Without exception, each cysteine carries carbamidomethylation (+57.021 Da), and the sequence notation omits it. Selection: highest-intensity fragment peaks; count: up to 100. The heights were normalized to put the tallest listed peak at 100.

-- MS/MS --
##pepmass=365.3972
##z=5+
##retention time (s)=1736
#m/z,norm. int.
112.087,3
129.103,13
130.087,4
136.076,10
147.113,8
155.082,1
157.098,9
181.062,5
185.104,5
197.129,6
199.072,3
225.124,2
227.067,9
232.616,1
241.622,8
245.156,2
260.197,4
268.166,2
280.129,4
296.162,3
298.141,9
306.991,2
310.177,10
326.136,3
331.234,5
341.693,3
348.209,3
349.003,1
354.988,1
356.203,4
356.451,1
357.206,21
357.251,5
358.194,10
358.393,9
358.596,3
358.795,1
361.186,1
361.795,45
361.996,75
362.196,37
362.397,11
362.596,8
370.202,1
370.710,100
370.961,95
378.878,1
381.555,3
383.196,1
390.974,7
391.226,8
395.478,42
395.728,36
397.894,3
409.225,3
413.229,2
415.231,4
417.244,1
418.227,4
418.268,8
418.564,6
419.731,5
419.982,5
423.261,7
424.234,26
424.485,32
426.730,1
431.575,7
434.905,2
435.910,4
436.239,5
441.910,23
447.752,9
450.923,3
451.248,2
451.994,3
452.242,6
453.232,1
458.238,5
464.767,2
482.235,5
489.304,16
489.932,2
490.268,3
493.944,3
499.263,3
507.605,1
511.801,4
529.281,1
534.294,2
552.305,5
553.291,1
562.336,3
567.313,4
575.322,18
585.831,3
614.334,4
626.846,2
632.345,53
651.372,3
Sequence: EDVRATEKDKVEIYK, 99%
Modifications: none; Formula: C79H131N21O28; Matched intensity: 33%; Bond coverage: 10 of 14; Neutral mass: 1821.950 Da; Order taken from the database: E1-V3, T6-E7, D9-K10
Interpreted peaks:
immonium R-NH3: 112.087
y1-H2O: 129.103
y1-NH3: 130.087
immonium Y: 136.076
y1: 147.113
b2-H2O: 227.067
b4-H2O 2+: 241.622
y2: 310.177
b3-H2O: 326.136
p-H2O 5+: 361.795
p-NH3 5+: 361.996
p-NH3 5+ isotope: 362.196
p-NH3 5+ 2nd isotope: 362.397
p-NH3 5+ 3rd isotope: 362.596
y10 3+: 418.227
y10 3+ isotope: 418.564
y3: 423.261
y11 3+: 441.910
y7 2+: 447.752
internal RATE: 458.238
b4-H2O: 482.235
y12 3+: 493.944
y8 2+: 511.801
y4-H2O: 534.294
y4: 552.305
y9-H2O 2+: 567.313
y10 2+: 626.846
y5: 651.372

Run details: Sample from Homo sapiens. The peptides come from proteins digested with trypsin. Fragmentation mode: HCD.